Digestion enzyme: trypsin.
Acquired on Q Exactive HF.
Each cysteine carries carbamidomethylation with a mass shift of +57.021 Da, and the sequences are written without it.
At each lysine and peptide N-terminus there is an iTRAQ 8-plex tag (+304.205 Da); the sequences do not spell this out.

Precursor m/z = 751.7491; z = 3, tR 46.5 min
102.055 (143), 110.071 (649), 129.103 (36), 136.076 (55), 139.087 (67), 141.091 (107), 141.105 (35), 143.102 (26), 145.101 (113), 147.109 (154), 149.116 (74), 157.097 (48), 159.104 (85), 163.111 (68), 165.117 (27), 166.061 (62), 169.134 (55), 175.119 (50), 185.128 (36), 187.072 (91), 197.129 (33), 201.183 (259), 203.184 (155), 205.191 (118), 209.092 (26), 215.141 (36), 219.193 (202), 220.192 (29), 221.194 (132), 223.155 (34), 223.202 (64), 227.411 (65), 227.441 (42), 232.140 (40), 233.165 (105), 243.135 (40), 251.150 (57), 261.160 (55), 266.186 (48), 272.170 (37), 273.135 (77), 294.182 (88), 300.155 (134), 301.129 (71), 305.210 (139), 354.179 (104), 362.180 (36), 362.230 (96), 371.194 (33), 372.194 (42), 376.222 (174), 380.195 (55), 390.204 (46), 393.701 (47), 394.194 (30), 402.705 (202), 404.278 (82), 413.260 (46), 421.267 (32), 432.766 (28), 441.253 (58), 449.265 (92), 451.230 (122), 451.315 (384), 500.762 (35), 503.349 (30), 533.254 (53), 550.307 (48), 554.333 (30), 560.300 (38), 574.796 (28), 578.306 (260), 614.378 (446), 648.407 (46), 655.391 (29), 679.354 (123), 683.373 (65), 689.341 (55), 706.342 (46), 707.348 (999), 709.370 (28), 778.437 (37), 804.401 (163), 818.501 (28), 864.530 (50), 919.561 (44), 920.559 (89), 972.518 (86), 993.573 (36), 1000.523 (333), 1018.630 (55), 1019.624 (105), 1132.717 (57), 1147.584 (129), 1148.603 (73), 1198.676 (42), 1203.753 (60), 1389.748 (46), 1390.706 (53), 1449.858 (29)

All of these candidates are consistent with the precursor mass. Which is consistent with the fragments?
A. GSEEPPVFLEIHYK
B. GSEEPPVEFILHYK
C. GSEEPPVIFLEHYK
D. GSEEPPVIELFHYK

Choice A, GSEEPPVFLEIHYK. The counts of b and y ions that match are 14 for A, 12 for B, 11 for C and 10 for D.

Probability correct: 99%
Fragment ions:
immonium E 102.055
immonium H 110.071
immonium Y 136.076
int(PV-CO) 169.134
int(PV) 197.129
int(IH-CO) 223.155
int(FL-CO) 233.165
int(IH) 251.150
int(FL) 261.160
int(HY-CO) 273.135
int(PPV) 294.182
int(HY) 301.129
tag ion 305.210
b1+ 362.230
y3++ 376.222
int(FLE) 390.204
a2+ 421.267
y4++ 432.766
b2+ 449.265
y1+ 451.315
a3+ 550.307
int(PPVFL) 554.333
b3-H2O+ 560.300
b3+ 578.306
y2+ 614.378
a4+ 679.354
int(PPVFLE) 683.373
b4-H2O+ 689.341
b4+ 707.348
b5+ 804.401
y4+ 864.530
y5+ 993.573
b7+ 1000.523
b8+ 1147.584
y9+ 1449.858